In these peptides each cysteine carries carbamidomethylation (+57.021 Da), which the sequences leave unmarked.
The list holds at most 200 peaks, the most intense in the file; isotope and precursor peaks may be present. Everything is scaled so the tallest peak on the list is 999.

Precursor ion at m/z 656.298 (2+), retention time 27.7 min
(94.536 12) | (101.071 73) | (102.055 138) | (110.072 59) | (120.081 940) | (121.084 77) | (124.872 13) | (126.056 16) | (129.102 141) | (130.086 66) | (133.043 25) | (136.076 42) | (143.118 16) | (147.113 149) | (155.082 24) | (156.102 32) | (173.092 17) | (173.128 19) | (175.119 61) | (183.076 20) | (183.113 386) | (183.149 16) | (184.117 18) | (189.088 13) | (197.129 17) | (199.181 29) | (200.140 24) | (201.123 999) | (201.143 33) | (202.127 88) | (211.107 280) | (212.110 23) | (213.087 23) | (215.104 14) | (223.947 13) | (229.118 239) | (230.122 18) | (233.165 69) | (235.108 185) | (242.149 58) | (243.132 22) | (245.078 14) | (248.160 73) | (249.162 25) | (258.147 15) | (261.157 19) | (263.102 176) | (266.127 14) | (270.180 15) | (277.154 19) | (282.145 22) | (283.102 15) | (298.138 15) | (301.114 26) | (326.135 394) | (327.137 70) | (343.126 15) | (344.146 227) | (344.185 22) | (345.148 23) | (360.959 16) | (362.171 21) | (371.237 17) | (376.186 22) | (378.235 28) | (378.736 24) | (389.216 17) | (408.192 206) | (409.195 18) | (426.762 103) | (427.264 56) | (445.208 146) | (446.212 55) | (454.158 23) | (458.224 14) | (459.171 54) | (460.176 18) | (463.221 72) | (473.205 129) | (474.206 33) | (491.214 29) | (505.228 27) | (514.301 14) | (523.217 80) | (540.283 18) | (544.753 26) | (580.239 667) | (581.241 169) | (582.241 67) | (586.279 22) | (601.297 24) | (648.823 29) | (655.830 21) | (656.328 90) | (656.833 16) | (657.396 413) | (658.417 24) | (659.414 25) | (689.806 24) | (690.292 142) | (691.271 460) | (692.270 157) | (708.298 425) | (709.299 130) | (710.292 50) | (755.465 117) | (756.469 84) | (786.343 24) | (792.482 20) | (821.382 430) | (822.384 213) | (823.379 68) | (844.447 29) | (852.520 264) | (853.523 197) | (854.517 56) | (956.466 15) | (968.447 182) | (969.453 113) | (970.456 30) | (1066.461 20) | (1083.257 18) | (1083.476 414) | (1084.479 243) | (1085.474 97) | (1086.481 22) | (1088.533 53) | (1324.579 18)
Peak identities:
147.113  y1 +K
248.160  y2 +T
408.192  y3 +C
523.217  y4 +D
580.239  y5 +G
708.298  y6 +Q
821.382  y7 +L
968.447  y8 +F
1083.476  y9 +D
229.118  b2 +EV
344.146  b3 +D
491.214  b4 +F
129.102  y1-H2O
130.086  y1-NH3
690.292  y6-H2O
691.271  y6-NH3
1066.461  y9-NH3
211.107  b2-H2O
326.135  b3-H2O
473.205  b4-H2O
102.055  a1
201.123  a2
463.221  a4
215.104  VD internal
235.108  DF-CO internal
242.149  LQ internal
263.102  DF internal
301.114  QGD internal
362.171  VDF internal
376.186  DFL internal
389.216  FLQ internal
101.071  imm. Q
120.081  imm. F
133.043  imm. C(cam)
121.084  imm. F iso1
202.127  a2 iso1
212.110  b2-H2O iso1
230.122  b2 iso1
249.162  y2 iso1
327.137  b3-H2O iso1
345.148  b3 iso1
409.195  y3 iso1
474.206  b4-H2O iso1
581.241  y5 iso1
582.241  y5 iso2
692.270  y6-NH3 iso1
709.299  y6 iso1
822.384  y7 iso1
969.453  y8 iso1
970.456  y8 iso2
1084.479  y9 iso1
1085.474  y9 iso2
1086.481  y9 iso3
Putative IDs: {"EVDFLQGDCTK": "high"}
Matched intensity: 72%; Bond coverage: 9 of 10; Protein match: GDP-mannose 4,6 dehydratase (GMDS, O60547); Protein positions: 328-338; Organism: Homo sapiens; Measured neutral mass: 1310.581 Da; Order not shown by the fragments: E1-V2

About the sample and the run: The sample derives from Homo sapiens. Conditions of this sample: run type: fraction series; strain: Hep3B; material: cells; health: hepatocellular carcinoma; method: Q Exactive, data-dependent LC-MS/MS; fraction: fraction 20. Fragmentation: HCD.